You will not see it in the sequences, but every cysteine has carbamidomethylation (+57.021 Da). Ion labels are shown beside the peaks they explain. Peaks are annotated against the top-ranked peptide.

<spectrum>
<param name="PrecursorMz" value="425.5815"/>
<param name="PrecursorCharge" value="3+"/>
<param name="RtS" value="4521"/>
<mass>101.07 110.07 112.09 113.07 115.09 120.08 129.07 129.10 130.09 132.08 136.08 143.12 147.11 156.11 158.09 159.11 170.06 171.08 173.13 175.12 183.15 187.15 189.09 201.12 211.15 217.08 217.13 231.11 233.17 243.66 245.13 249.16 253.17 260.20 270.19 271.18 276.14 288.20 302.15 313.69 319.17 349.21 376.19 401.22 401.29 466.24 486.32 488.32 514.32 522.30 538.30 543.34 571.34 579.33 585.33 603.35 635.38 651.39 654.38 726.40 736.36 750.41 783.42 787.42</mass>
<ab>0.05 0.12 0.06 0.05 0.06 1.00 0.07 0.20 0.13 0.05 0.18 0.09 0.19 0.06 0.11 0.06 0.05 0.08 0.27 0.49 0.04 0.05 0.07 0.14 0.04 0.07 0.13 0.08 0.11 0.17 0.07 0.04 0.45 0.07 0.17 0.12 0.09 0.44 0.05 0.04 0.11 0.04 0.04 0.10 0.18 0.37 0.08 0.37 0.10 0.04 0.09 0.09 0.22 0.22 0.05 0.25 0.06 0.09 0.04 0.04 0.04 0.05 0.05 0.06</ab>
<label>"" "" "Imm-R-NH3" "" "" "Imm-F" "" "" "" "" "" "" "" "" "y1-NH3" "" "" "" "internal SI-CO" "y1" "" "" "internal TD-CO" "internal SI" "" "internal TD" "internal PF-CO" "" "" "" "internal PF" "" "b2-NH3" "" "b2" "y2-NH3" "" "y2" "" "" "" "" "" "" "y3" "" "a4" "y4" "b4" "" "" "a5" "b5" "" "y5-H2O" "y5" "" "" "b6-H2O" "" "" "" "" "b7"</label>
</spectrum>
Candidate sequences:
1. LRPFGTDSILR, probability 99%
Modified residues: none
Elemental formula: C57H95N17O16
Calculated mass: 1273.7143 Da
Error: +6.6 ppm
Bonds covered: 8 of 10
Protein: Mrs7p (MRS7, A0A1D8PCG9)
Protein's organism: Candida albicans
Residues whose order the peaks leave open: L1-R2, P3-F4

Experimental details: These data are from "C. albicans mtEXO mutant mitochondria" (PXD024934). The sample comes from Candida albicans. Sample conditions: material: isolated mitochondria; extract: FASP trypsin digest. Protein cleavage by trypsin. Instrument: LTQ Orbitrap Elite (fragmentation by HCD).